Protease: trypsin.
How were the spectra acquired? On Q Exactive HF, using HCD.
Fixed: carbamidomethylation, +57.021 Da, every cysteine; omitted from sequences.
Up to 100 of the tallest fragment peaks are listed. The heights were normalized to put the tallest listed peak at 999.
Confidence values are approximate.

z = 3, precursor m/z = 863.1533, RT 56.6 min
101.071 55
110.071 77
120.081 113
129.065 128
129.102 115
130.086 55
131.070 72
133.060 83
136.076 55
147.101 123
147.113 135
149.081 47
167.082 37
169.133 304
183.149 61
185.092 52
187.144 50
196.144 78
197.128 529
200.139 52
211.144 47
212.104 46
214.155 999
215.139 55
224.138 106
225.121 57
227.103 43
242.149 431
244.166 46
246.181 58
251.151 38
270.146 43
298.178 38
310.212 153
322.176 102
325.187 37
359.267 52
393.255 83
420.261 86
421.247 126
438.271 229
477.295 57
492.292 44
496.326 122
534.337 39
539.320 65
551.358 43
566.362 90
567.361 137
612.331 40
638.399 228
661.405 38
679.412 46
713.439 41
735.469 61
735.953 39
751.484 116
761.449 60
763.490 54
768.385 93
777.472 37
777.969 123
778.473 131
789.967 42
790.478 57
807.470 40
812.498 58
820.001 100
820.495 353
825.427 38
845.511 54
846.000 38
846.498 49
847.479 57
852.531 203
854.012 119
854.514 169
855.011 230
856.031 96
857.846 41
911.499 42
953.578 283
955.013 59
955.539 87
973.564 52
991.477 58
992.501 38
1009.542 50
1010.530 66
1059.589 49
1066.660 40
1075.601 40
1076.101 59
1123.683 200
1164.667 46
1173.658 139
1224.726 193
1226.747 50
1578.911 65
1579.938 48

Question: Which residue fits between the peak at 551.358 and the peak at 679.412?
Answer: The spacing comes out at 128.054. That corresponds to glutamine (Q), residue mass 128.059.

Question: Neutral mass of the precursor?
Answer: The m/z less the proton mass (1.00728), all multiplied by 3, is 2586.438 Da.

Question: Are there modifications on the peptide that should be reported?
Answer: Yes. To be listed: deamidation on N9.

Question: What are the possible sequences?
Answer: QIPVLQTNN[Deamidated]GPSLTGLTTIAAHLVK (prob. 0.98)

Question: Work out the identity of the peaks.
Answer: 101.071 -> a1, 110.071 -> imm H, 129.102 -> y1-H2O, 130.086 -> y1-NH3, 147.113 -> y1, 167.082 -> int. PS-H2O, 169.133 -> int. PV-CO, 183.149 -> int. IP-CO, 185.092 -> int. PS, 187.144 -> int. LT-CO, 197.128 -> int. PV, 211.144 -> int. IP, 214.155 -> a2, 215.139 -> int. LT, 224.138 -> b2-H2O, 225.121 -> b2-NH3, 242.149 -> b2, 246.181 -> y2, 251.151 -> int. HL, 298.178 -> int. PSL, 310.212 -> int. IPV, 322.176 -> b3-NH3, 359.267 -> y3, 420.261 -> b4-H2O, 421.247 -> b4-NH3, 438.271 -> b4, 477.295 -> y9^2, 496.326 -> y4, 534.337 -> b5-NH3, 539.320 -> int. PVLQT, 551.358 -> b5, 567.361 -> y5, 638.399 -> y6, 661.405 -> b6-H2O, 679.412 -> b6, 751.484 -> y7, 761.449 -> y15^2, 789.967 -> y16^2, 847.479 -> y17^2, 852.531 -> y8, 953.578 -> y9, 955.013 -> y19^2, 992.501 -> b9-NH3, 1009.542 -> b9, 1010.530 -> y20-NH3^2, 1066.660 -> y10, 1075.601 -> y21^2, 1076.101 -> y21^2 isotope, 1123.683 -> y11, 1164.667 -> y23-H2O^2, 1173.658 -> y23^2, 1224.726 -> y12, 1578.911 -> y16

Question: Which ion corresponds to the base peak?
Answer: m/z 214.155: a2, the first 2 residues (QI), charge 1+, minus CO.

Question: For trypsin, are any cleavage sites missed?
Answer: It has none.

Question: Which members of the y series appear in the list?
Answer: y1, y2, y3, y4, y5, y6, y7, y8, y9, y10, y11, y12, y15, y16, y17, y19, y21 and y23.

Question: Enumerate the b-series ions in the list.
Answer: b2, b4, b5, b6 and b9.